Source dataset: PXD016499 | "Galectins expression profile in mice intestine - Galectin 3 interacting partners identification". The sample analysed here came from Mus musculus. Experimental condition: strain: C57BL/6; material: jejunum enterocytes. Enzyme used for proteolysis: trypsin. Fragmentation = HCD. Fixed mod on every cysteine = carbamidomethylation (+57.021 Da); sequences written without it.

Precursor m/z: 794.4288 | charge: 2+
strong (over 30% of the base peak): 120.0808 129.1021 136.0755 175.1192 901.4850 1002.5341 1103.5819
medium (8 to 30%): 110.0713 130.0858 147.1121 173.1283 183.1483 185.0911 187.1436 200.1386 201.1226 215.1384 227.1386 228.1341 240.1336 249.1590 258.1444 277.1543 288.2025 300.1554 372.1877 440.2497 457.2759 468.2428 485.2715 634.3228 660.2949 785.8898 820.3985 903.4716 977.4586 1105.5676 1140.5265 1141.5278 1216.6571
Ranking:
1. GSLNITTPGIQIW[Dioxidation]R (85%)
Chemical formula: C70H114N20O22; Intensity explained: 55%; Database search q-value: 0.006; Species: Mus musculus
Assignments: 173.13 [int(SL-CO)], 175.12 [y1], 187.14 [int(IT-CO)], 200.14 [int(LN-CO)], 201.12 [int(SL)], 215.14 [int(IT)], 228.13 [int(LN)], 240.13 [b3-H2O], 258.14 [b3], 300.16 [int(TTP)], 372.19 [b4], 457.28 [a5], 468.24 [b5-NH3], 485.27 [b5], 634.32 [y4], 901.49 [y7], 1002.53 [y8], 1103.58 [y9], 1216.66 [y10]